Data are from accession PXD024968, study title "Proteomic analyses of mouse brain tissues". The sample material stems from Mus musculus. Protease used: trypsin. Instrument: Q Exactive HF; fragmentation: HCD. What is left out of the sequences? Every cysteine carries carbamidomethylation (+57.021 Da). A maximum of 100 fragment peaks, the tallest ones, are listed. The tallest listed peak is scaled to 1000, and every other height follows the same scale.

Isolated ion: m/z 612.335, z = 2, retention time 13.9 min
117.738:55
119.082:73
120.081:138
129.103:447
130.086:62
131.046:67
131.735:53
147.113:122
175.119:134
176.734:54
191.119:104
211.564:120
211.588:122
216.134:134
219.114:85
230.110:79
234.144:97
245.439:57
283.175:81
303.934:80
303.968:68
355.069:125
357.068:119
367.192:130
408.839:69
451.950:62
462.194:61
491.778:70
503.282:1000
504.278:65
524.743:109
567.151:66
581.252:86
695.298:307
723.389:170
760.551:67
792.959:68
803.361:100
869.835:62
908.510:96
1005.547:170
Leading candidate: FAPGKSTTTVSK
Certainty: fairly confident, 90%
Matched intensity: 52%; Protein: LIM domain-binding protein 3 (Ldb3, Q9JKS4); Residues: 496-507; Organism: Mus musculus; Neutral mass: 1222.655 Da
Interpreted peaks:
- y1, 147.113
- y2, 234.144
- y7, 723.389
- y9, 908.510
- y10, 1005.547
- y10++, 503.282
- b2, 219.114
- y1-H2O, 129.103
- y1-NH3, 130.086
- y2-H2O, 216.134
- a2, 191.119
- int PGK, 283.175
- immonium F, 120.081